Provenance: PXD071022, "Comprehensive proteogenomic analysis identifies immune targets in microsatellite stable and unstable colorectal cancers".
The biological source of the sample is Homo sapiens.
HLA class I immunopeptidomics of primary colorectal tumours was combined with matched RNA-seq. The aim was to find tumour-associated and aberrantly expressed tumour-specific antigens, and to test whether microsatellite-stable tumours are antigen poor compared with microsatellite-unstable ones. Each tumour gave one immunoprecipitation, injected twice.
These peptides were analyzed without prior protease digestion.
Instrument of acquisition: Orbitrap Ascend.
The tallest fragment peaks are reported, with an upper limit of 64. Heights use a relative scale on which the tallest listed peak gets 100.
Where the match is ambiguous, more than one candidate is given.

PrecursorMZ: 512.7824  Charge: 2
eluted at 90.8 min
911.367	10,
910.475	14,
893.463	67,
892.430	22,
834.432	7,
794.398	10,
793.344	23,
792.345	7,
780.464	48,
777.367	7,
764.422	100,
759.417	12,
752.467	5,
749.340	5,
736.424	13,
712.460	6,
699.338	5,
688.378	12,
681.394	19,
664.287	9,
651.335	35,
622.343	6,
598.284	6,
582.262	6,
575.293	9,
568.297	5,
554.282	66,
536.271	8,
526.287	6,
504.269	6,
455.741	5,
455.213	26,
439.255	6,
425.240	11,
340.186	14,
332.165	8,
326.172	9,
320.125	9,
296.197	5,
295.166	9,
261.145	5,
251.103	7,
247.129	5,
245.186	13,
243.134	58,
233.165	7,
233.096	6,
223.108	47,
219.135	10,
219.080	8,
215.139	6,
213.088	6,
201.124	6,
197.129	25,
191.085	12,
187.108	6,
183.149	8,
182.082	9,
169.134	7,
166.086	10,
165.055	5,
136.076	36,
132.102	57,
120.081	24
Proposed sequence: VPVEEPLEL, confident
PTMs: none; Molecular formula: C47H77N9O16; Theoretical neutral mass: 1023.5488 Da; Residues whose order the peaks leave open: V1-P2
What each peak is: 132.102 is y1, 261.145 is y2, 197.129 is b2, 296.197 is b3, 425.240 is b4, 554.282 is b5, 651.335 is b6, 764.422 is b7, 893.463 is b8, 243.134 is y2-H2O, 536.271 is b5-H2O, 169.134 is a2, 526.287 is a5, 736.424 is a7, 504.269 is prec-NH3^2, 326.172 is int. PVE, 340.186 is int. EPL, 455.213 is int. PVEE